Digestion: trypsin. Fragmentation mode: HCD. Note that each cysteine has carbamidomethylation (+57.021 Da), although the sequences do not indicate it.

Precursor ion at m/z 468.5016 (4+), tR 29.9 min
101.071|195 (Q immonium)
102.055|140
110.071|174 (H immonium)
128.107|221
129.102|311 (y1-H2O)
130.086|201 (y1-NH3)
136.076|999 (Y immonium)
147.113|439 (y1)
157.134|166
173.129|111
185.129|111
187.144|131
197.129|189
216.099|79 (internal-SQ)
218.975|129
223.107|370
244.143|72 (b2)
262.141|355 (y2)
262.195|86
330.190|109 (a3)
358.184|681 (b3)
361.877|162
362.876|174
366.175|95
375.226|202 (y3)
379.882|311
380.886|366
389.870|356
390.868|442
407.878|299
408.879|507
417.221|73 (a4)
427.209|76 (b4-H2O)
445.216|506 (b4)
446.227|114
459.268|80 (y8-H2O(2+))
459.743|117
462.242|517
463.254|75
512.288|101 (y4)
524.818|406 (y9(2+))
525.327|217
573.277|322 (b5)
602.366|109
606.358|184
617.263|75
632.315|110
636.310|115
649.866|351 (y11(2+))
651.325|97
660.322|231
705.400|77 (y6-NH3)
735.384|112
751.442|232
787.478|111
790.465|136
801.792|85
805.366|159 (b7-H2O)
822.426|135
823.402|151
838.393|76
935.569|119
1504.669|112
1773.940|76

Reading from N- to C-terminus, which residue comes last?
K, lysine.

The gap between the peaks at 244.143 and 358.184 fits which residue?
The two peaks differ by 114.041; this matches asparagine (N), residue mass 114.043.

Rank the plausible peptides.
RSNSQSYIGRPIHLDK (confidence 0.99)

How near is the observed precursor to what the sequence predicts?
Calc. m/z 468.5025, error -1.9 ppm.